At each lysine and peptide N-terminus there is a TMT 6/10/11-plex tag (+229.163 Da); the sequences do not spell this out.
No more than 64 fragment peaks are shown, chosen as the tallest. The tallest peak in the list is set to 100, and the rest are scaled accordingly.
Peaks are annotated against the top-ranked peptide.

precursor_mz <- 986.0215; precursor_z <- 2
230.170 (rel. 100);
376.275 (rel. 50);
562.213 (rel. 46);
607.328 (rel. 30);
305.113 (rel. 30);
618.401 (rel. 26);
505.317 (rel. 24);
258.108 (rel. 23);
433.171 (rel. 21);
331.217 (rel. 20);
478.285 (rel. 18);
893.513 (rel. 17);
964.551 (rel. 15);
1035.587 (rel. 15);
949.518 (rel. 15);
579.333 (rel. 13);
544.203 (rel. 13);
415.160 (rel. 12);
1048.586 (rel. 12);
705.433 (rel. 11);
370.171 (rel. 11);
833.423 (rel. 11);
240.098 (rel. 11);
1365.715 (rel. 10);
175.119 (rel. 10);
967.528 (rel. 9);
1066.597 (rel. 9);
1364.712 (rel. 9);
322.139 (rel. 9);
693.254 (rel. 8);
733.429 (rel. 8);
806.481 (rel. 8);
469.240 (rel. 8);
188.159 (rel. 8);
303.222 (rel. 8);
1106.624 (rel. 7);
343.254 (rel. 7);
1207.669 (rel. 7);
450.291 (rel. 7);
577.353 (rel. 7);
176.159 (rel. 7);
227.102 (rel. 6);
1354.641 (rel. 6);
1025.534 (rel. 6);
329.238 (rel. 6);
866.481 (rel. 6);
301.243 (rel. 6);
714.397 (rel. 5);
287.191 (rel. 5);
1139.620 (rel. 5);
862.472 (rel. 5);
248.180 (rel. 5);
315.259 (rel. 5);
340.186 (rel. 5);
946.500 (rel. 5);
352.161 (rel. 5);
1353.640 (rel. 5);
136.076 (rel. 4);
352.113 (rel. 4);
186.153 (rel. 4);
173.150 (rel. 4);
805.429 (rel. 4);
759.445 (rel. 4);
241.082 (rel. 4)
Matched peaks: 376.275 y1+ +K, 505.317 y2+ +E, 618.401 y3+ +L, 733.429 y4+ +D, 862.472 y5+ +E, 1025.534 y6+ +Y, 1364.712 y9+ +PEL, 331.217 b1+ +T, 478.285 b2+ +F, 607.328 b3+ +E, 833.423 b5+ +PE, 946.500 b6+ +L, 1353.640 b9+ +YED, 303.222 a1+, 450.291 a2+, 579.333 a3+, 805.429 a5+, 340.186 internal PEL, 136.076 immonium Y, 230.170 intact tag, 1354.641 b9+ isotope, 1365.715 y9+ isotope
Proposed peptide: TFEPELYEDLEK
P(correct): 0.99
Elemental formula: C85[13C]8H141N15[15N]2O29
Bond coverage: 10 of 11
Protein match: Sideroflexin-2 (Sfxn2, Q9VVW3)
Measured neutral mass: 1970.028 Da
Residues whose order the peaks leave open: P4-E5

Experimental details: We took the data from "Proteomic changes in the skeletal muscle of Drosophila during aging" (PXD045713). Origin (species): Drosophila melanogaster. Experimental condition: run type: fraction series; strain: w1118; material: thorax (skeletal muscle), male; mixed conditions: age 1 week and 8 weeks; fraction: 6. The proteins had been digested by trypsin. Note that the data were acquired on Orbitrap Fusion with HCD fragmentation.